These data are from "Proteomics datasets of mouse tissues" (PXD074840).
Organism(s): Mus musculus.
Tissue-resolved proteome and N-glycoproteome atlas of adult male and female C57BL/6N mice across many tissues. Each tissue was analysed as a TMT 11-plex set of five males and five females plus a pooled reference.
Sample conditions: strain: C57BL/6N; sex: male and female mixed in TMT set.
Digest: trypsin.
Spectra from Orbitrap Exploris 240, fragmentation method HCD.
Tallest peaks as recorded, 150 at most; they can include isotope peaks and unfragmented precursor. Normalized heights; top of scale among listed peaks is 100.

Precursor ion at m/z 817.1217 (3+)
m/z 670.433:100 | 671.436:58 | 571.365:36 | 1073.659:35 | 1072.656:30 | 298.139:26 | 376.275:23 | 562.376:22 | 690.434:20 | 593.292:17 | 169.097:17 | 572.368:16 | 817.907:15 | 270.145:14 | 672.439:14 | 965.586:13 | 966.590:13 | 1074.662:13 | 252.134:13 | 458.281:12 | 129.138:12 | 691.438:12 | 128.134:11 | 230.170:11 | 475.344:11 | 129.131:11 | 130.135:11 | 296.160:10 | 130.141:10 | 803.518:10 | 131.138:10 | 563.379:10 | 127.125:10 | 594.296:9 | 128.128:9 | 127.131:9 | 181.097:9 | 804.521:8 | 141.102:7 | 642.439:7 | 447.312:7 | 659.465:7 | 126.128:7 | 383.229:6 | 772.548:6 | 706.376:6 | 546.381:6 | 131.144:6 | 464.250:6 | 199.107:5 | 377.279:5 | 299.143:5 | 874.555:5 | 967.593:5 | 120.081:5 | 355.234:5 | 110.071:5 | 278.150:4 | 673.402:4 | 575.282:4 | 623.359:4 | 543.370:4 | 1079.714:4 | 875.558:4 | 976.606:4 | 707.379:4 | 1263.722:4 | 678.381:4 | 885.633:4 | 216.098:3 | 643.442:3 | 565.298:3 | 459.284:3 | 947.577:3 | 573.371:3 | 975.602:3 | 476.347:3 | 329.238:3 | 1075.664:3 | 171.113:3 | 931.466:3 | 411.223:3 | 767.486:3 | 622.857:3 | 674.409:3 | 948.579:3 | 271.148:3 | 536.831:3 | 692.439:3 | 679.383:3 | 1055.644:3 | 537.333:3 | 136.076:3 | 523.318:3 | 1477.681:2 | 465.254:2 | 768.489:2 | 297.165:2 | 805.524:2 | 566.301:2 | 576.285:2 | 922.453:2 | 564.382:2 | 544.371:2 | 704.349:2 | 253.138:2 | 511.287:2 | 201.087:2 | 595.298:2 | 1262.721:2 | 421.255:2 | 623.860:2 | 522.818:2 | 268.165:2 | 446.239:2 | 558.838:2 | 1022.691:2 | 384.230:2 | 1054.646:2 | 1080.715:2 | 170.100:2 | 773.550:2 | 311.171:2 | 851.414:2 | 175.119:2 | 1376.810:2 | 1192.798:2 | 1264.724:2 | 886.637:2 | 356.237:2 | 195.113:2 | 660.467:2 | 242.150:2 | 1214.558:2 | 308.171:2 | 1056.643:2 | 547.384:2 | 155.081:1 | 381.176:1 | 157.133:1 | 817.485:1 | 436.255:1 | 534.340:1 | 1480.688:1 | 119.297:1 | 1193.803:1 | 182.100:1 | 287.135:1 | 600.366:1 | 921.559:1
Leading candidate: ISQAEEDDQQLLGHLLLVAK[TMT6plex] (90%)
Formula: C105[13C]4H182N27[15N]O35
Precursor mass error: +0.2 ppm
Share of listed intensity explained: 20%
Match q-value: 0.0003
Source protein: Adenosine 5'-monophosphoramidase HINT2 (Hint2, Q9D0S9)
Position in protein: 100-119
Measured neutral mass: 2448.343 Da
Explained peaks:
mz,ion
110.071,immonium H
126.128,reporter ion
127.125,reporter ion
127.131,reporter ion
128.128,reporter ion
128.134,reporter ion
129.131,reporter ion
129.138,reporter ion
130.135,reporter ion
130.141,reporter ion
131.138,reporter ion
131.144,reporter ion
230.170,cleaved tag
311.171,b3-H2O
376.275,y1
377.279,y1 isotope
447.312,y2
546.381,y3
547.384,y3 isotope
642.439,y4-NH3
643.442,y4-NH3 isotope
659.465,y4
660.467,y4 isotope
772.548,y5
773.550,y5 isotope
885.633,y6
886.637,y6 isotope
1022.691,y7
1079.714,y8
1080.715,y8 isotope
1192.798,y9
1193.803,y9 isotope